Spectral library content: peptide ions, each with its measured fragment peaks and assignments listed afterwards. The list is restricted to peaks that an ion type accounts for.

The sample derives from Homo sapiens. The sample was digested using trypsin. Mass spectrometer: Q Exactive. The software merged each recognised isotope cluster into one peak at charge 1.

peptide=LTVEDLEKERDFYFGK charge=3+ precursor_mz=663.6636
296.196/4 "b3-H2O"
351.202/4 "y3"
445.191/1 "internal TVED"
514.267/2 "y4"
558.270/2 "b5"
932.462/1 "y7"
1318.643/2 "y10"
1431.721/11 "y11"
1475.741/1 "b12"
1546.752/20 "y12"
1638.805/1 "b13"
1657.773/6 "y13-H2O"
1675.792/40 "y13"
1756.853/2 "y14-H2O"
1774.865/63 "y14"
1857.904/3 "y15-H2O"
1875.911/49 "y15"
1988.995/100 "parent"
Conf.: 99%